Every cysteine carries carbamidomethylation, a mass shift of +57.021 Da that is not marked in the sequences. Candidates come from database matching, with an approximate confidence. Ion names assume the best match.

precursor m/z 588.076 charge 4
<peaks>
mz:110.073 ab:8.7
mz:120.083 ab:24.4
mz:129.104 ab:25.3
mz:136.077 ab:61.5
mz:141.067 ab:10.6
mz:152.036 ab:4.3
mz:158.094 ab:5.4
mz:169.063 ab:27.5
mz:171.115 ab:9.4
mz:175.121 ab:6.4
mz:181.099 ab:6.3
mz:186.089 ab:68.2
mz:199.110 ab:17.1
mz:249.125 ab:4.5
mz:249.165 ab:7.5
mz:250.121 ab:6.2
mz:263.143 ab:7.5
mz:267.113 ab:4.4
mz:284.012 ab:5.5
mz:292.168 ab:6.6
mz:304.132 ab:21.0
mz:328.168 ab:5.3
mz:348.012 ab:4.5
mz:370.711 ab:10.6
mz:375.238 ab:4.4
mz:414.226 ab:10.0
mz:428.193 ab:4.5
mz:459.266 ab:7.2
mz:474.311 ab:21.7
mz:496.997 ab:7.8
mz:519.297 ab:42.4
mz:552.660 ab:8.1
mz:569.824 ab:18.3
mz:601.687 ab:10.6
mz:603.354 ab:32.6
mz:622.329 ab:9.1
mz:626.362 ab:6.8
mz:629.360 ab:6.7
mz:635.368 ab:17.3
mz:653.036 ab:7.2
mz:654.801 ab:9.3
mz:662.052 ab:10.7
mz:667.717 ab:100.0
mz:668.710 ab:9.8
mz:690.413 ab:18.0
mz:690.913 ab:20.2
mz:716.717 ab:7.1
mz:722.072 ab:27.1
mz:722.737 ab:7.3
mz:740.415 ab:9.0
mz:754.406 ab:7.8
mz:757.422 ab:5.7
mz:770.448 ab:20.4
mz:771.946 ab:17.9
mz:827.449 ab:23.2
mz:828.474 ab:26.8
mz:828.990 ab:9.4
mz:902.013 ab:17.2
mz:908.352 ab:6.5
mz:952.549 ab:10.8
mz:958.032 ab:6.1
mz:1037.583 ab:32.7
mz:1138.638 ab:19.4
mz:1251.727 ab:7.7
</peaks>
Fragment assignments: 110.073 [imm. H], 158.094 [y1-NH3], 175.121 [y1], 370.711 [y6^2], 375.238 [y3], 414.226 [y7^2], 474.311 [y4], 519.297 [y9^2], 569.824 [y10^2], 603.354 [y5], 626.362 [y11^2], 690.413 [y12^2], 690.913 [y12^2 M+1], 740.415 [y6], 827.449 [y7], 1037.583 [y9], 1138.638 [y10], 1251.727 [y11]
Sequence: [-17.0265]-QDLTTLDVTKLTPLSHEVISR (confidence 99%)
Modifications: cyclisation to pyroglutamate on the N-terminus; Calculated mass: 2348.2587 Da; Share of listed intensity explained: 30%; Backbone bonds with an ion: 10 of 20

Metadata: The sample analysed here came from Homo sapiens. Enzymatic digestion was performed using trypsin. Fragmentation used: HCD.